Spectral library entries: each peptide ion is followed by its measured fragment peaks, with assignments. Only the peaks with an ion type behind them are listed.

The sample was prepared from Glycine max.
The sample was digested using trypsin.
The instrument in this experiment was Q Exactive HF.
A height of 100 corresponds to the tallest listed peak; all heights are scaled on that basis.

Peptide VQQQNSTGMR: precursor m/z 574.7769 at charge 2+
84.045	28	immonium Q-NH3
101.071	24	immonium Q
175.119	60	y1+
200.139	7	a2+
211.108	41	b2-NH3+
228.134	77	b2+
257.125	10	int(QQ)
356.192	13	b3+
363.178	22	y3+
452.205	11	y8-H2O++
464.226	22	y4+
516.235	12	y9-H2O++
551.260	23	y5+
665.301	54	y6+
793.359	52	y7+
904.386	24	y8-NH3+
921.420	100	y8+
Posterior probability: 99%

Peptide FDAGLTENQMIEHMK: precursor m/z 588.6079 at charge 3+
129.065	3	int(AG)
129.103	15	y1-H2O+
130.086	11	y1-NH3+
143.118	22	int(GL-CO)
147.113	21	y1+
159.076	12	int(DA-CO)
171.113	13	int(GL)
187.071	17	int(DA)
187.144	15	int(LT-CO)
197.128	12	int(LT-H2O)
203.103	20	int(TE-CO)
213.087	12	int(TE-H2O)
215.139	16	int(LT)
226.082	15	int(EN-H2O)
231.098	20	int(TE)
235.108	82	a2+
242.149	10	int(AGL)
243.109	11	int(NQ)
244.093	42	int(EN)
249.099	10	int(EH-H2O)
254.150	14	int(GLT-H2O)
263.103	100	b2+
267.109	17	int(EH)
269.106	19	int(HM)
272.161	13	int(GLT)
278.153	32	y2+
334.139	7	b3+
343.199	9	int(AGLT)
357.177	11	int(DAGL)
374.149	4	int(NQM)
380.193	15	int(IEH)
391.160	4	b4+
397.202	4	y3-H2O+
398.150	12	int(EHM)
415.212	58	y3+
511.231	16	int(MIEH)
526.242	18	y4-H2O+
544.256	56	y4+
622.270	4	y10-NH3++
630.792	4	y10++
657.339	45	y5+
788.379	54	y6+
899.410	15	y7-NH3+
916.440	11	y7+
1013.456	13	y8-NH3+
1030.477	37	y8+
1142.504	4	y9-NH3+
1159.511	23	y9+
1260.569	23	y10+
Posterior probability: 99%